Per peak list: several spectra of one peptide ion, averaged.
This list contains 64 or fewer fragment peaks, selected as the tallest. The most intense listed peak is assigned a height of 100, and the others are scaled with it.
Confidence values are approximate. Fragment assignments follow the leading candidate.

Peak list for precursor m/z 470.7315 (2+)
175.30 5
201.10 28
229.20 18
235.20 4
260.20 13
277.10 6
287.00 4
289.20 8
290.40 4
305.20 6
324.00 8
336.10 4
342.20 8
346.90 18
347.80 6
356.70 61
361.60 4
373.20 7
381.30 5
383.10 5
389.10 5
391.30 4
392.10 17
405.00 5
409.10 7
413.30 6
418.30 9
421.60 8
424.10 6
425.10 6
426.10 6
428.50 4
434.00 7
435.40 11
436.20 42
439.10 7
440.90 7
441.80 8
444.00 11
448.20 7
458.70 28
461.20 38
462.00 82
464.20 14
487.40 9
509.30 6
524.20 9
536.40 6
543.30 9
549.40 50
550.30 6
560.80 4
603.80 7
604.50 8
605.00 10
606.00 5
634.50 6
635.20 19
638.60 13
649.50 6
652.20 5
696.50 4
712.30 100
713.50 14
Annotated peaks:
175.30: y1
289.20: y2
436.20: y3
549.40: y4
712.30: y5
356.70: y5^2+
229.20: b2
392.10: b3
652.20: b5
418.30: y3-H2O
487.40: b4-H2O
201.10: a2
462.00: precursor-H2O^2+
550.30: y4 M+1
Proposed peptide: DLYIM(+15.99)NR
Match confidence: confident
PTMs: oxidation on M5 | Formula: C40H65N11O13S | Matched intensity: 51% | Protein: Inositol hexakisphosphate and diphosphoinositol-pentakisphosphate kinase (asp1, O74429) | Species: Schizosaccharomyces pombe | Order not shown by the fragments: D1-L2

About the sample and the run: The origin of the sample is Schizosaccharomyces pombe. For these spectra the fragmentation method was CID. Fragment masses are of low resolution, good to about 0.5 m/z.